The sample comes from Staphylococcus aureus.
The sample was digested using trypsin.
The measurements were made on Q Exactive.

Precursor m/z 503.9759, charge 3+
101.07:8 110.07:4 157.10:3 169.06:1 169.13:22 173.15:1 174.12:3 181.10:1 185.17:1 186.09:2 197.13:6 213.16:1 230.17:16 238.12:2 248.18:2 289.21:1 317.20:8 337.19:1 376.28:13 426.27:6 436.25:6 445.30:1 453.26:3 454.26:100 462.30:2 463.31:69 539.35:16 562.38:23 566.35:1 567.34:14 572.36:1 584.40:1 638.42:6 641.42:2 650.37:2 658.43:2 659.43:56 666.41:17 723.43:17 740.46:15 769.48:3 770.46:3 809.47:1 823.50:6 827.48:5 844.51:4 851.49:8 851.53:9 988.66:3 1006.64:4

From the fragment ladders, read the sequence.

The precursor ion at m/z 503.9759 carries charge 3+, so its neutral mass is 1508.906 Da.

For the y series, read from the C-terminus and start from water plus a proton (19.018):
y1 376.28: +357.26 = K(+229.16)
y2 463.31: +87.03 = S
y3 562.38: +99.07 = V
y4 659.43: +97.05 = P
y6 844.51: +185.08 = possibly A + N, or G + Q
What is left from the last y ion to MH+: 665.40 = unidentified residues

The b series goes from the N-terminus, and its starting value is a proton (1.007):
b1 317.20: +316.19 = S with the terminal +229.16
b2 454.26: +137.06 = H
b3 567.34: +113.08 = L/I
b4 666.41: +99.07 = V
b5 723.43: +57.02 = G
b6 851.49: +128.06 = Q

[TMT6plex]-SHIVGQPVSK[TMT6plex] is the matched peptide, and its calculated mass is 1508.908 Da. The steps do not tell L from I, so the letters chosen there are not shown by the ladders.

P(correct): 99%
Interpreted peaks: 376.28 [y1], 463.31 [y2], 562.38 [y3], 659.43 [y4], 844.51 [y6], 317.20 [b1], 454.26 [b2], 567.34 [b3], 666.41 [b4], 723.43 [b5], 851.49 [b6], 445.30 [y2-H2O], 641.42 [y4-H2O], 769.48 [y5-H2O], 770.46 [y5-NH3], 827.48 [y6-NH3], 436.25 [b2-H2O], 289.21 [a1], 426.27 [a2], 539.35 [a3], 638.42 [a4], 823.50 [a6], 157.10 [int. VG], 169.13 [int. PV-CO], 185.17 [int. IV-CO], 186.09 [int. GQ], 197.13 [int. PV], 213.16 [int. IV], 101.07 [imm Q], 110.07 [imm H], 230.17 [cleaved tag]